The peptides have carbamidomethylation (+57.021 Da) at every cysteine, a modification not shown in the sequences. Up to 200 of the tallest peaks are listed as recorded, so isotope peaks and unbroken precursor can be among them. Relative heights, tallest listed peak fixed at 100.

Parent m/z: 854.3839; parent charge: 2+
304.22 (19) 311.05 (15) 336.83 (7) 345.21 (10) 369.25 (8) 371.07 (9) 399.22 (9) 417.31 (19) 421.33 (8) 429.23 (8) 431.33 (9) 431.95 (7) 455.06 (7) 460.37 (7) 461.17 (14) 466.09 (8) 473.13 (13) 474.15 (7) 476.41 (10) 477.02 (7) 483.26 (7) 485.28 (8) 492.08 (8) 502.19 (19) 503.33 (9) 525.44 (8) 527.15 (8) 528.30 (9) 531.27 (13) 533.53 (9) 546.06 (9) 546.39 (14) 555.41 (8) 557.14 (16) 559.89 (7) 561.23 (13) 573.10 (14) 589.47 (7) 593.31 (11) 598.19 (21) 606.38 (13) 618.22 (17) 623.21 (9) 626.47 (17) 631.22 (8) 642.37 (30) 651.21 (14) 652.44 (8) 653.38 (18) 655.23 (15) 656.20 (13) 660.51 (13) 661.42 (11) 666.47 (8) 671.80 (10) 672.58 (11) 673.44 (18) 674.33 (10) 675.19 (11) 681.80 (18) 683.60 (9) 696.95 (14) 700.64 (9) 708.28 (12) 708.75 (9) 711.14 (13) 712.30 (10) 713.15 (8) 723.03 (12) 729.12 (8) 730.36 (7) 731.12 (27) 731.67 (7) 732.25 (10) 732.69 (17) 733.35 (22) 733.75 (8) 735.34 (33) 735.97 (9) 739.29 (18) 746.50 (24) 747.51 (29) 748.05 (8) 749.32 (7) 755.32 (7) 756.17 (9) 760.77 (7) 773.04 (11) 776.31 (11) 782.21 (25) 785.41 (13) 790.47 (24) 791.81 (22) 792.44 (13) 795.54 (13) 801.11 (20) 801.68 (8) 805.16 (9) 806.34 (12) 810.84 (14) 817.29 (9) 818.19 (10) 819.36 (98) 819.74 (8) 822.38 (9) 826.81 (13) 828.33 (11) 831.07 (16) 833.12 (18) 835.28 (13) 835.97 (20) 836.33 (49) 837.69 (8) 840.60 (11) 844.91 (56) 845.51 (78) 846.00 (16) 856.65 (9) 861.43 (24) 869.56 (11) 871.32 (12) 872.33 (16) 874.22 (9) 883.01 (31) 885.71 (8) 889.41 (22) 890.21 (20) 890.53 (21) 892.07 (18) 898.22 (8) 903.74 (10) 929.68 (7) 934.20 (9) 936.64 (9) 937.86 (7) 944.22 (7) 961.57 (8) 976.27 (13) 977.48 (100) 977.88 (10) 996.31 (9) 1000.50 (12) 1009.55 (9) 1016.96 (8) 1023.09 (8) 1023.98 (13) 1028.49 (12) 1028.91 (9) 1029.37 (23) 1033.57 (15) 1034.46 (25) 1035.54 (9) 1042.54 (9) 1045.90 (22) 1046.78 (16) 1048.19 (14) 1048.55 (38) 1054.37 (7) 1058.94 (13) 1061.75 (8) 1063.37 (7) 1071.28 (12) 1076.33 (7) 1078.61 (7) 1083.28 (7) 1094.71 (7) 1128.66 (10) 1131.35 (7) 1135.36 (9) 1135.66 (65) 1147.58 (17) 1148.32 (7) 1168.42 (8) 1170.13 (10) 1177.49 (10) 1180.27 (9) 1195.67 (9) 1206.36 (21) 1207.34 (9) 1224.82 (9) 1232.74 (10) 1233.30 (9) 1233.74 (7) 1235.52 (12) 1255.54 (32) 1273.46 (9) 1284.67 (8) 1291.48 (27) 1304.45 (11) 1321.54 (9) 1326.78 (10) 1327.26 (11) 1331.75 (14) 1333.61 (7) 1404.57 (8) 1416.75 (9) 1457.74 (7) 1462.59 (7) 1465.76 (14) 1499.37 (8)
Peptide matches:
1. LDASDASASASADEIER - 99%
Modifications: none
Molecular formula: C67H110N20O32
Calculated monoisotopic mass: 1706.7595 Da
Backbone bonds with an ion: 9 of 16
Protein: Golgi SNAP receptor complex member 1 (AB1Y20_007197, A0AB34IUA6)
Organism: Prymnesium parvum
Measured neutral mass: 1706.753 Da
Assigned peaks:
304.22 y2
417.31 y3
546.39 y4
819.36 y7
977.48 y9
1048.55 y10
1135.66 y11
1321.54 y13
502.19 b5
889.41 b10
1291.48 b14
1404.57 b15
1462.59 y15-NH3
369.25 b4-H2O
555.41 b6-H2O
642.37 b7-H2O
845.51 precursor-H2O 2+

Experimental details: The material is from Prymnesium parvum. Conditions of this sample: strain: 12B1; material: lyophilized cell pellet; extract: tryptic peptides (urea/SDS lysate). The sample was digested using trypsin. Mass spectrometer: Orbitrap Fusion. Fragmentation method: CID. Fragment tolerance: 0.5 m/z.